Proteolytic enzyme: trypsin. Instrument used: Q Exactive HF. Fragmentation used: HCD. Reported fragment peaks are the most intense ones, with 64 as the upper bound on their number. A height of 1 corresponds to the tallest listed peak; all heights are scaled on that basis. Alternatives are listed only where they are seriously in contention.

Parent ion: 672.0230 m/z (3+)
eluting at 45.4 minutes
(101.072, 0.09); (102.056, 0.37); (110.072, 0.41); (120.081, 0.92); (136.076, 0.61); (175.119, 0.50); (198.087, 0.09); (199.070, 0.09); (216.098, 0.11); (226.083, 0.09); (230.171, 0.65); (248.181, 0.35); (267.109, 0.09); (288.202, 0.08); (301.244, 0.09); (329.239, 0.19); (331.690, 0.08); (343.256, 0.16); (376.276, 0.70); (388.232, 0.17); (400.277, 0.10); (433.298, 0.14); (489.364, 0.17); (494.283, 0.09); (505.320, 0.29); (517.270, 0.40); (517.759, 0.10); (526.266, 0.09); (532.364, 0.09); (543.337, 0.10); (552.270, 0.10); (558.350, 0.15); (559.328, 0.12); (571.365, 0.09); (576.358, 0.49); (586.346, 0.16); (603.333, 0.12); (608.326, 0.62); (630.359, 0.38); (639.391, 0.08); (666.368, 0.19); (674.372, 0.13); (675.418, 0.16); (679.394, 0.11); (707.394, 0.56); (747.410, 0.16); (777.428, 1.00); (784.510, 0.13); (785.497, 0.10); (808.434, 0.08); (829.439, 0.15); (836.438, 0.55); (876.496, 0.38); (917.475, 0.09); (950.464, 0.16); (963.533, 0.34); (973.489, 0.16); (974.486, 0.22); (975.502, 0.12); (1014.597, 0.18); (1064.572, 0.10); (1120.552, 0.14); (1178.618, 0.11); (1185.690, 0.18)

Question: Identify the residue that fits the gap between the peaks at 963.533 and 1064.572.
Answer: Subtraction gives 101.039, which matches the residue mass of threonine (T) (101.048).

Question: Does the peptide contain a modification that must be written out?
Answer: Yes, it bears a TMT 6/10/11-plex tag on the N-terminus.

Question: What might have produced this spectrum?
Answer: (+229.16)-YTNVENTSVFLENVR (prob. 99%)

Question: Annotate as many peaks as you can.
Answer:
mz,ion
102.056,E immonium
120.081,F immonium
136.076,Y immonium
175.119,y1
198.087,internal-TN-H2O
216.098,internal-TN
230.171,cleaved tag
388.232,y3
494.283,b2
517.270,y4
608.326,b3
630.359,y5
679.394,a4
707.394,b4
777.428,y6
836.438,b5
876.496,y7
963.533,y8
1064.572,y9
1120.552,b8-H2O
1178.618,y10

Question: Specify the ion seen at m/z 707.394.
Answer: The peak at m/z 707.394 comes from b4, that is, the first 4 residues (YTNV), charge 1+.

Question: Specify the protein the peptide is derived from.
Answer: Calcium uptake protein 3, mitochondrial (Micu3, A0A8I6A2H6), residues 391 to 405 (not unique: other genes encoding it, 1).